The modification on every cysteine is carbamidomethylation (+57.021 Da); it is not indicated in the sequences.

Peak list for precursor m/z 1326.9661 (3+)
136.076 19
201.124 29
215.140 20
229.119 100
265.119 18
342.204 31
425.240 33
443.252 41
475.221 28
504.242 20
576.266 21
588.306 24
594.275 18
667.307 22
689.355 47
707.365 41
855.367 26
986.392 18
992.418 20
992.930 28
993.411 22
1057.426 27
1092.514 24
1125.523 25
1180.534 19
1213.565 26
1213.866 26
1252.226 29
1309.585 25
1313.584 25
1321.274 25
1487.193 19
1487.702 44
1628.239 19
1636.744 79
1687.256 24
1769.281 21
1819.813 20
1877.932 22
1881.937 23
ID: VEITYTPSDGTQKVTYLVHNFEEGGGVAMGMYNQDK, probability 90%
Modified residues: none
Chemical formula: C174H264N44O59S2
Theoretical neutral mass: 3977.8452 Da
From protein: Isocitrate dehydrogenase [NADP] cytoplasmic (IDH1, O75874)
Protein's organism: Homo sapiens
Observed mass: 3977.876 Da
Order not fixed by the main ion series: V1-E2, P7-D9, G10-V18, H19-V27, G30-M31, N33-K36
Fragment matches:
136.076 19 Y immonium
201.124 29 a(2)
215.140 20 internal IT
229.119 100 b(2)
265.119 18 internal TY
342.204 31 b(3)
425.240 33 b(4)-H2O
443.252 41 b(4)
475.221 28 unknown
504.242 20 y(4)
576.266 21 unknown
588.306 24 b(5)-H2O
594.275 18 unknown
667.307 22 y(5)
689.355 47 b(6)-H2O
707.365 41 b(6)
855.367 26 y(7)
986.392 18 y(8)
992.418 20 y(18) 2+
992.930 28 unknown
993.411 22 unknown
1057.426 27 y(9)
1092.514 24 unknown
1125.523 25 unknown
1180.534 19 unknown
1213.565 26 unknown
1213.866 26 unknown
1252.226 29 unknown
1309.585 25 y(13)-H2O
1313.584 25 unknown
1321.274 25 parent-NH3 3+
1487.193 19 y(27) 2+
1487.702 44 y(27) 2+ iso1
1628.239 19 y(30)-NH3 2+
1636.744 79 y(30) 2+
1687.256 24 y(31) 2+
1769.281 21 unknown
1819.813 20 unknown
1877.932 22 unknown
1881.937 23 unknown

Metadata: Origin (species): Homo sapiens. Sample conditions: extract: whole proteome; method: triplex SILAC (light/medium/heavy), basic reversed-phase fractionation, Q Exactive; silac mix: light DMSO, medium lenalidomide 1 uM, heavy lenalidomide 10 uM; fraction: 13. Cleavage enzyme: trypsin. Fragmentation used: HCD.